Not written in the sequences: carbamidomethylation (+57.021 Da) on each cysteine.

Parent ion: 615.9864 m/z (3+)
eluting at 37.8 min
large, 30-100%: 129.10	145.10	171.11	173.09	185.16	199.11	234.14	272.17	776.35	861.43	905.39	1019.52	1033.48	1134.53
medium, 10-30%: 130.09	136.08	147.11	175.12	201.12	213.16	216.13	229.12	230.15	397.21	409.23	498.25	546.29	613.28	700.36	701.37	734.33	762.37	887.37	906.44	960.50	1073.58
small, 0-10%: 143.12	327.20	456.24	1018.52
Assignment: TAVEGSDILVVTDHHPR
Conf.: firm
PTMs: none
Calculated mass: 1844.9381 Da
Mass error: -0.4 ppm
Matched intensity: 33%
Bond coverage: 9 of 16
Neutral mass: 1844.937 Da
Residues the ladder does not order: T1-A2, V3-I8, T12-D13
Matched peaks: 145.10 (a_2); 173.09 (b_2); 175.12 (y_1); 272.17 (y_2); 409.23 (y_3); 546.29 (y_4); 762.37 (y_6); 861.43 (y_7); 960.50 (y_8); 1073.58 (y_9)

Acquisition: Sample source (organism): Microbacterium sp. Conditions of this sample: strain: HG3. Proteins were proteolysed with trypsin. These spectra were measured on Q Exactive HF.